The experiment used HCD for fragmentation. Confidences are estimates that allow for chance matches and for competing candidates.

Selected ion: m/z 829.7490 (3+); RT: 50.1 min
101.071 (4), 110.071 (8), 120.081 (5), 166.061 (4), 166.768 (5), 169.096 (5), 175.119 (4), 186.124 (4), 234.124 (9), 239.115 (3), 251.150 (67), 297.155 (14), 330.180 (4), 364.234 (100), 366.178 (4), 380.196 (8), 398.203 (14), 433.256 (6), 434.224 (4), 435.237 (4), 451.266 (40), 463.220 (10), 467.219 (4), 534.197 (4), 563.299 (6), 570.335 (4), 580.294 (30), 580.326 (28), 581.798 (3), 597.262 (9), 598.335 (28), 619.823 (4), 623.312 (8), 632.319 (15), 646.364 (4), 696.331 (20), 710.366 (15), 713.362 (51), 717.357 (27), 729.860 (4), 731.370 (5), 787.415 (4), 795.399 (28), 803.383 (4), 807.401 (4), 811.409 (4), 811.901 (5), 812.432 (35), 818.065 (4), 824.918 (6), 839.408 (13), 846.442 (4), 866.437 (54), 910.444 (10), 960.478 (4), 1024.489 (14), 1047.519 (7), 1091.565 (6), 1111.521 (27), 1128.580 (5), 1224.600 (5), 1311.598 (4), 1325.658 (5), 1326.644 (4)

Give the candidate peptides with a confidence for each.
HTGDSVVVAPAQTLSNAEFQM(ox)LR (almost certain, 99%)

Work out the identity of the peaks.
101.071: Q immonium, 110.071: H immonium, 120.081: F immonium, 175.119: y(1), 239.115: b(2), 297.155: int. PAQ, 398.203: b(8)^2+, 435.237: y(3), 563.299: y(4), 581.798: b(12)^2+, 597.262: b(6), 623.312: b(13)-18^2+, 632.319: b(13)^2+, 646.364: y(5)-64, 696.331: b(7), 710.366: y(5), 731.370: y(20)^3+, 795.399: b(8), 811.409: y(14)^2+, 824.918: b(17)^2+, 839.408: y(6), 846.442: y(7)-64, 866.437: b(9), 910.444: y(7), 1024.489: y(8), 1047.519: y(9)-64, 1111.521: y(9), 1224.600: y(10), 1325.658: y(11)